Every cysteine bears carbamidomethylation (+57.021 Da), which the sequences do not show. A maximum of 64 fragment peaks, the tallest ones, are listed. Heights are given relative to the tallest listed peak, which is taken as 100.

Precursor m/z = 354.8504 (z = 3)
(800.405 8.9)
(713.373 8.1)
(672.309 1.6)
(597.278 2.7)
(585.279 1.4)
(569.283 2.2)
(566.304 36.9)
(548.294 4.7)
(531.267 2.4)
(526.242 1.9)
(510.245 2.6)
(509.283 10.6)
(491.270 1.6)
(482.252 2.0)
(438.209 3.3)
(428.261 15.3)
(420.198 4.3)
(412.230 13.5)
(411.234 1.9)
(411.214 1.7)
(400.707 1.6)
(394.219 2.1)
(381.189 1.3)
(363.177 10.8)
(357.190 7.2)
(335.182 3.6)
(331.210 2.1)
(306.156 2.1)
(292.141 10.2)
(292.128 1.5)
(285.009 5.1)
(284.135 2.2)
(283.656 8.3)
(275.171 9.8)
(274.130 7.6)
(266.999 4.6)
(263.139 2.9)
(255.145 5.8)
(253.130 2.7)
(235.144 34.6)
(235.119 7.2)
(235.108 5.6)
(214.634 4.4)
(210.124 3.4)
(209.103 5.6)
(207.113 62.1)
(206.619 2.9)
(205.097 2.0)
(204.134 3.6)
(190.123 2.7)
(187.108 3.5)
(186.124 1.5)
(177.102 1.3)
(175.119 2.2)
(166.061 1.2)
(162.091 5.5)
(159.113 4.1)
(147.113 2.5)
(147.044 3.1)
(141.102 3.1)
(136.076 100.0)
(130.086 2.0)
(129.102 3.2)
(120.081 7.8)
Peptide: YVSFGPHAGK
Estimated confidence: very strong
PTMs: none; Calculated monoisotopic mass: 1061.5294 Da; Precursor error: -0.1 ppm; Residues whose order the peaks leave open: Y1-V2
What each peak is:
- immonium F, 120.08
- y1-H2O, 129.10
- y1-NH3, 130.09
- immonium Y, 136.08
- y1, 147.11
- int. FG-CO, 177.10
- y2-H2O, 186.12
- y2-NH3, 187.11
- y2, 204.13
- int. FG, 205.10
- y4++, 206.62
- int. SF-CO, 207.11
- int. HA, 209.10
- int. SF, 235.11
- int. PH, 235.12
- a2, 235.14
- y5++, 255.15
- b2, 263.14
- y3, 275.17
- y6++, 283.66
- int. SFG, 292.13
- int. GPH, 292.14
- int. PHA, 306.16
- y7++, 357.19
- int. GPHA, 363.18
- y4-H2O, 394.22
- y8++, 400.71
- y4, 412.23
- y5, 509.28
- y6, 566.30
- y7, 713.37
- y8, 800.41

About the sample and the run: Sample source (organism): Homo sapiens. Sample details: clinical group: histologically normal; time: adult; material: CD4+ T cells; extract: basic reversed-phase peptide fractionation; method: basic reversed-phase fractionation, LTQ Orbitrap Elite; fraction: 12. Fragmentation used: HCD.